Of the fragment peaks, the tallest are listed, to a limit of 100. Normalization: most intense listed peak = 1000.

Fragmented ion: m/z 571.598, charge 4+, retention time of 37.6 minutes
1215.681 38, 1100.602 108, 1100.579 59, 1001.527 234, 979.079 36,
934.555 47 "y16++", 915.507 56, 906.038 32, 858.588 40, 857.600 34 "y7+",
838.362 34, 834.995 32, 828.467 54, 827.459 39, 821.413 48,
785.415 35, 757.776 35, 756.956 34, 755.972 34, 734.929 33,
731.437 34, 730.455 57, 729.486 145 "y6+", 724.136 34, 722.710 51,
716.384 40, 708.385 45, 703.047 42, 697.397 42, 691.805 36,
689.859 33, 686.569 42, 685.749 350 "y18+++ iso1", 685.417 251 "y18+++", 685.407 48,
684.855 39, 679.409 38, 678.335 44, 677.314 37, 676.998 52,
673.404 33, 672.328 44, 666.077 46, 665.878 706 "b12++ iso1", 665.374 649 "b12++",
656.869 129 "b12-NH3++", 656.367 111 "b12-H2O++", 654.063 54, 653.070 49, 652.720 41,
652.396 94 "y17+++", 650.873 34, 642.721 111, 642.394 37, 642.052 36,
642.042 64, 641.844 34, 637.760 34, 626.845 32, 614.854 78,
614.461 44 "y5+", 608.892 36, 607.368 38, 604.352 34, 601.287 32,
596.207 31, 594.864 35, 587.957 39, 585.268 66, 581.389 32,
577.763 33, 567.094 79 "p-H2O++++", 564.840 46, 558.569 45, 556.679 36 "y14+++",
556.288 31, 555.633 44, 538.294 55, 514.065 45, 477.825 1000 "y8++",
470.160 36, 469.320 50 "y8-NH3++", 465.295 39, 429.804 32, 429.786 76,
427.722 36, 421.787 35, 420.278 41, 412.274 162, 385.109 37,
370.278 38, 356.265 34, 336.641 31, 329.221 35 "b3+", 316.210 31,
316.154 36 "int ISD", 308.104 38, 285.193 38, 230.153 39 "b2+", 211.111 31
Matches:
1. TKVSSLIERISDPKDLKKLL | 90%
Mods: none | Formula: C102H183N27O31 | Theoretical neutral mass: 2282.3573 Da | Matched intensity: 50% | Bonds covered: 8 of 19 | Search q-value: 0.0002 | Neutral mass: 2282.363 Da

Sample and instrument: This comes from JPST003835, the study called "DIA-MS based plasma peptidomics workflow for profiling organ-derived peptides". Organism of origin: Mus musculus. Recorded for this sample: material: liver; extract: endogenous peptide extract. Data were acquired on peptides that had not been treated with a protease. The instrument was timsTOF HT.